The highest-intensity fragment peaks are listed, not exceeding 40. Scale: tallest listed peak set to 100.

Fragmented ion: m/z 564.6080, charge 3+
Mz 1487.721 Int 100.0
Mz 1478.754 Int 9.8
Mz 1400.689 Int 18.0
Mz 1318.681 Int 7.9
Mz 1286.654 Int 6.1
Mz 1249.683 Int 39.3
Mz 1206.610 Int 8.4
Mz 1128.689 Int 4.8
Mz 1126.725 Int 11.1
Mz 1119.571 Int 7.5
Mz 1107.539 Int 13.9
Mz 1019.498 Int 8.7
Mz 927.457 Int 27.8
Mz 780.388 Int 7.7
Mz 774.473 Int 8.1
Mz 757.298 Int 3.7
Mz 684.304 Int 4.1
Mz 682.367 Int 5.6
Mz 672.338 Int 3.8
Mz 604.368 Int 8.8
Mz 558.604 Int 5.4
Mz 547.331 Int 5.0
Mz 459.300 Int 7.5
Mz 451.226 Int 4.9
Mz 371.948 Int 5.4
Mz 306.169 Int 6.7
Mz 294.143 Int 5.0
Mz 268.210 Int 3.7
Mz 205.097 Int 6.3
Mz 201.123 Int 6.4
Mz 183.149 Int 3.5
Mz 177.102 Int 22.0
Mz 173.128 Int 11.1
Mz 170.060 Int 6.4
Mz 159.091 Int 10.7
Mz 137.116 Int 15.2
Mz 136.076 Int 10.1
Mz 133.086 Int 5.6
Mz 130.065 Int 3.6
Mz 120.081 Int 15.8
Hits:
1. GFSGGMK(+8)DMYDQVLK(+8) (prob. 75%)
2. none of these (prob. 25%)
Measured neutral mass: 1690.802 Da
Peak labels: 268.210 [y(2)], 1019.498 [y(8)], 1286.654 [y(10)], 672.338 [y(11)(2+)], 1400.689 [y(12)], 1487.721 [y(13)], 205.097 [b(2)], 137.116 [y(1)-H2O], 177.102 [a(2)], 558.604 [parent-H2O(3+)], 120.081 [imm F], 136.076 [imm Y]

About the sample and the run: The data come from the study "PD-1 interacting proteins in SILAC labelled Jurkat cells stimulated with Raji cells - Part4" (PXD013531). In terms of species, the sample is from Homo sapiens. Proteolysis: trypsin. Mass spectrometer used: Orbitrap Fusion Lumos. Where isotope peaks gave a fragment's charge, it was converted to its singly charged m/z.